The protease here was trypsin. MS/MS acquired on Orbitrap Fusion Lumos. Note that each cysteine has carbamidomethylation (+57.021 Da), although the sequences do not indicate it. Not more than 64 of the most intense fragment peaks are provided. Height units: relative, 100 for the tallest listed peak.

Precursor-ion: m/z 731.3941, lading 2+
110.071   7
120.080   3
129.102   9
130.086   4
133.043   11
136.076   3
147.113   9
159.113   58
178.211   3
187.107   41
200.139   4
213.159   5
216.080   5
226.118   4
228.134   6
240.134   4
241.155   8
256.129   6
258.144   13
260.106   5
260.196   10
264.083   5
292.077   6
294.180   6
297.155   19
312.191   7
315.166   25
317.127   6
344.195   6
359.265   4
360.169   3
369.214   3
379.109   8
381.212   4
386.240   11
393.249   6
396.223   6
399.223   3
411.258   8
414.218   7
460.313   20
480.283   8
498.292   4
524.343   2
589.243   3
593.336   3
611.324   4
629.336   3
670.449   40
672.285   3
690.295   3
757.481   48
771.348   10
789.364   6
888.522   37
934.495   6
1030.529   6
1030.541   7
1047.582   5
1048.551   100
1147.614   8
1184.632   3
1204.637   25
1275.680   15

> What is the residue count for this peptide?
Residues: 14.

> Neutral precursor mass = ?
1460.774 Da, i.e. (m/z − 1.00728) × 2.

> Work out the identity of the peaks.
1048.551 = y9 | 159.113 = a2 | 757.481 = y7 | 187.107 = b2 | 670.449 = y6 | 888.522 = y8 | 1204.637 = y11 | 315.166 = b4 | 460.313 = y4 | 297.155 = b4-H2O | 1275.680 = y12 | 258.144 = b3 | 133.043 = immonium C(cam) | 260.196 = y2 | 147.113 = y1 | 129.102 = y1-H2O | 411.258 = int. PITV | 379.109 = int. CMS | 1147.614 = y10 | 312.191 = int. PIT | 1030.541 = y9-H2O | 292.077 = int. CM | 294.180 = int. PIT-H2O | 396.223 = b5-H2O | 317.127 = int. GVC | 228.134 = int. VAG | 260.106 = int. VC | 213.159 = int. VI | 264.083 = int. CM-CO | 359.265 = y3 | 240.134 = b3-H2O | 130.086 = y1-NH3 | 399.223 = int. SPIT | 629.336 = y12-H2O(2+) | 524.343 = int. PITVI

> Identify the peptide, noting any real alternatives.
SVAGVCMSPITVIK
Est. probability: 99%

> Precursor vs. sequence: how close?
The mass error is +0.4 ppm, as the calculated m/z is 731.3938.

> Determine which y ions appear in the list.
y1, y2, y3, y4, y6, y7, y8, y9, y10, y11 and y12.

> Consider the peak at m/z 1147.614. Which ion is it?
It is y10 at m/z 1147.614: the last 10 residues (VCMSPITVIK), charge 1+.